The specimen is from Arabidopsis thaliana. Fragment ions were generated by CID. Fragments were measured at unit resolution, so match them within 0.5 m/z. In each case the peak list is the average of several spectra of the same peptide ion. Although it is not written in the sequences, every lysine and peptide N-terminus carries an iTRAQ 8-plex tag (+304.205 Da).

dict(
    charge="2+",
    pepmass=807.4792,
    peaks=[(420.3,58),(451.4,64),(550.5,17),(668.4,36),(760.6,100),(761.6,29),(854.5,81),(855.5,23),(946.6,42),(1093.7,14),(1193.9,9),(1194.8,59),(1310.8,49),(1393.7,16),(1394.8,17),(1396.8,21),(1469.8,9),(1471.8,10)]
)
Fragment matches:
* 451.4 = y1 +K
* 550.5 = y2 +V
* 760.6 = y4 +PI
* 946.6 = y5 +W
* 1093.7 = y6 +F
* 1194.8 = y7 +T
* 420.3 = b1 +D
* 668.4 = b3 +TF
* 854.5 = b4 +W
* 761.6 = y4+i
* 855.5 = b4+i
Best candidate: DTFWPIVK
P(correct): 99%
Modified residues: only the fixed ones
Calculated mass: 1612.9438 Da
Bonds covered: 6 of 7